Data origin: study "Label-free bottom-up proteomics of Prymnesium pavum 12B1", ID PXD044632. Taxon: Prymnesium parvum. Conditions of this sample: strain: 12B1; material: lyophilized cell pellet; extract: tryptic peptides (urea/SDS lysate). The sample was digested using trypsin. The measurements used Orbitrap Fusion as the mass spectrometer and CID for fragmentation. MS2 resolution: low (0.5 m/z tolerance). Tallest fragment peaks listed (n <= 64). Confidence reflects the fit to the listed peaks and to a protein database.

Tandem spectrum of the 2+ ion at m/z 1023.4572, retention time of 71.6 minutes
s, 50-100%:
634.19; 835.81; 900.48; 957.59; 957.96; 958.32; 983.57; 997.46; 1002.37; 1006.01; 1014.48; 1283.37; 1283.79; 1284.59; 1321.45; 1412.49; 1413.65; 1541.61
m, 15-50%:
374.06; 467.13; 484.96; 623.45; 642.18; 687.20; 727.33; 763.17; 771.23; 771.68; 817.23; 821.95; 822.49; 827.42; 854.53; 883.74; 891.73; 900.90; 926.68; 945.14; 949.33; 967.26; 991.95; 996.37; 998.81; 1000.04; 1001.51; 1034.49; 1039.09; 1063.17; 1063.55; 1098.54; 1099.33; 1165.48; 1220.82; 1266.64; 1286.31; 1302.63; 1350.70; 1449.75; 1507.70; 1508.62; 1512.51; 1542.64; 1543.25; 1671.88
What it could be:
1. AAINNLEKEDNAEEEEDL: 0.99
Molecular formula: C83H132N22O38
Theoretical neutral mass: 2044.9073 Da
Error: -3.6 ppm
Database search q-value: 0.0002
Species: Prymnesium parvum
Precursor neutral mass: 2044.900 Da
Order not shown by the fragments: A1-L6, E7-K8, N11-A12, E15-L18
Ions assigned: b5-NH3 (467.13), y5 (634.19), y6 (763.17), b8 (854.53), b9 (983.57), p-H2O++ (1014.48), y9 (1063.17), b10 (1098.54), b13 (1412.49), b13 isotope (1413.65), y12 (1449.75), b14 (1541.61), b14 isotope (1542.64)